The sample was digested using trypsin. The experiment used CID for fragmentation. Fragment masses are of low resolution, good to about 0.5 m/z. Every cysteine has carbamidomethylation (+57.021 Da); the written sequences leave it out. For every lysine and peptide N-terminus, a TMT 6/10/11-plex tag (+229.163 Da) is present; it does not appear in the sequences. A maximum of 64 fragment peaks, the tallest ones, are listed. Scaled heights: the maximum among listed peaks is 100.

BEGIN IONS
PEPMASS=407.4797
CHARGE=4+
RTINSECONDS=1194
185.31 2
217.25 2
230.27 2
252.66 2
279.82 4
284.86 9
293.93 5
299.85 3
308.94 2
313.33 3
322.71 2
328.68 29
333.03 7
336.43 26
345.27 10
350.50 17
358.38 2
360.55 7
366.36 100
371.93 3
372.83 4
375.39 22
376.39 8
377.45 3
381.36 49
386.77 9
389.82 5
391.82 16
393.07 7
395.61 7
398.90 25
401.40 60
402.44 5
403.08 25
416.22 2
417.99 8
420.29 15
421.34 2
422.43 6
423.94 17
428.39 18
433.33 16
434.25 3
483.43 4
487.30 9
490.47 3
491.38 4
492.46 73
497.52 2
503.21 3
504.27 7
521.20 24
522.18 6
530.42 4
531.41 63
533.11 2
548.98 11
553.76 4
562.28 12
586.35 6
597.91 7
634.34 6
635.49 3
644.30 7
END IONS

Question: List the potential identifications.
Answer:
* DGEIHRGEAGK, probability 0.99

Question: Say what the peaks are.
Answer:
* 345.27 = b1
* 366.36 = y8(3+)
* 375.39 = b8(3+)
* 403.08 = parent-H2O(4+)
* 423.94 = y6(2+)
* 433.33 = y2
* 434.25 = y2 M+1
* 487.30 = y3-NH3
* 492.46 = y7(2+)
* 504.27 = y3
* 531.41 = b3
* 548.98 = y8(2+)
* 562.28 = b8(2+)
* 644.30 = b4

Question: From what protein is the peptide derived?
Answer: Myelin basic protein (Mbp, P04370), residues 18 to 28.

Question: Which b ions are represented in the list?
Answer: b1, b3, b4 and b8.